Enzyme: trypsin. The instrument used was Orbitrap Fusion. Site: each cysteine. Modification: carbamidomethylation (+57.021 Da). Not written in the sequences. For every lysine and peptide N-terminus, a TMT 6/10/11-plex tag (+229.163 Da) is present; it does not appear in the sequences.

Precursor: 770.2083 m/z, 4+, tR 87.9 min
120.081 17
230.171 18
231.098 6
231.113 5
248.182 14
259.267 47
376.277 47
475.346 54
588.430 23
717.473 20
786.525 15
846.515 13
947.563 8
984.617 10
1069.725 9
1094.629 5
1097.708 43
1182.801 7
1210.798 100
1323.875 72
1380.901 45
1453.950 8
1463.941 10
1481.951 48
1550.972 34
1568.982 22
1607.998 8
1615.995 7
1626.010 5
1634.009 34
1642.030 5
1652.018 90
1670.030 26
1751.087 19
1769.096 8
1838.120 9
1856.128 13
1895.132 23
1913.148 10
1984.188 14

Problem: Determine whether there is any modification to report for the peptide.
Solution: Nope.

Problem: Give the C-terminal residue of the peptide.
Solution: K, that is, lysine.

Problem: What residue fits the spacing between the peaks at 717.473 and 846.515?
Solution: For a gap of 129.042, the match is glutamate (E), with residue mass 129.043.

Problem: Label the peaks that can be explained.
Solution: 376.277: y1 | 475.346: y2 | 588.430: y3 | 717.473: y4 | 846.515: y5 | 947.563: y6 | 1094.629: y7 | 786.525: b3 | 984.617: b5 | 1097.708: b6 | 1210.798: b7 | 1323.875: b8 | 1380.901: b9 | 1481.951: b10 | 1568.982: b11 | 1670.030: b12 | 1769.096: b13 | 1856.128: b14 | 1913.148: b15 | 1984.188: b16 | 1463.941: b10-18 | 1550.972: b11-18 | 1652.018: b12-18 | 1751.087: b13-18 | 1838.120: b14-18 | 1895.132: b15-18 | 1182.801: a7 | 1453.950: a10 | 1642.030: a12 | 231.098: int(TE) | 120.081: F immonium | 230.171: tag ion

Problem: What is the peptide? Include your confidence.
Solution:
- QAKPTILIGTSTVSGAFTEEIVK - confident

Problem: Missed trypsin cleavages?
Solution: There are none.

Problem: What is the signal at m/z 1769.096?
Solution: The ion b13 accounts for m/z 1769.096: the first 13 residues (QAKPTILIGTSTV), charge 1+.